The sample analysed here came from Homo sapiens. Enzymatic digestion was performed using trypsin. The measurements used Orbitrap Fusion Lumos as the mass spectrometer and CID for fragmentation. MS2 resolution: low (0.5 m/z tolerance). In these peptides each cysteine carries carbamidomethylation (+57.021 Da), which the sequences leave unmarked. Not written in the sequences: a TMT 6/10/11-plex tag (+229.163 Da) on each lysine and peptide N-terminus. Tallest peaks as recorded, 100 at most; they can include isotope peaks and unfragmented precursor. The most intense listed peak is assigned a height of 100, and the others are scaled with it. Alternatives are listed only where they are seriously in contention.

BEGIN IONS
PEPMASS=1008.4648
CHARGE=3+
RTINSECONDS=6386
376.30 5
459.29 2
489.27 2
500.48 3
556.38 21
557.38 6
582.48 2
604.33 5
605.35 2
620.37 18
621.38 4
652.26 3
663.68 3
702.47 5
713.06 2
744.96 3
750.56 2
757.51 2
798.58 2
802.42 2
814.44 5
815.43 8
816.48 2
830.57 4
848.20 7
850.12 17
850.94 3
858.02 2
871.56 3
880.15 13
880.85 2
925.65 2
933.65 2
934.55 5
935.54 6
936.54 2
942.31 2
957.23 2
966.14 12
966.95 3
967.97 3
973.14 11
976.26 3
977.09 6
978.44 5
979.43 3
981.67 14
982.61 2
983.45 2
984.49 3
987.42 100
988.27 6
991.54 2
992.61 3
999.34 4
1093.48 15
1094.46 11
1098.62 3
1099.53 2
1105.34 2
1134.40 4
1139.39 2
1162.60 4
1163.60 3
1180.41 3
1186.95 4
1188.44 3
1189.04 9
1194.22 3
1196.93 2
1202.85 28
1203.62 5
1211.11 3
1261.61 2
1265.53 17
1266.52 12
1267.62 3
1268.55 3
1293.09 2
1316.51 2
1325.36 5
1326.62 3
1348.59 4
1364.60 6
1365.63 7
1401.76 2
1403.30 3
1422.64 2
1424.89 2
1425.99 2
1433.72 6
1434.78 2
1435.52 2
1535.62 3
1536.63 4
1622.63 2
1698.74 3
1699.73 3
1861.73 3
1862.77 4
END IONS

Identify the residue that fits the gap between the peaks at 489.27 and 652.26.
Spacing 162.99 -> tyrosine (Y), residue mass 163.06.

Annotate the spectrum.
376.30,y1
620.37,y3
814.44,y5
1162.60,y8
744.96,y10++
830.57,y12++
880.15,y13++
966.14,y15++
489.27,b2
652.26,b3
815.43,b4
978.44,b5
1093.48,b6
1265.53,b8
1364.60,b9
1535.62,b11
1698.74,b12
850.12,b12++
1861.73,b13
1202.85,b18++
621.38,y3 isotope
816.48,b4 isotope
979.43,b5 isotope
1094.46,b6 isotope
1163.60,y8 isotope
1266.52,b8 isotope
1699.73,b12 isotope

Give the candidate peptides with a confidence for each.
VCYYYDGDVGNYYYGQGHPM[Oxidation]K 99%

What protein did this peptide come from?
Histone deacetylase 1 (HDAC1, Q13547), residues 11 to 31.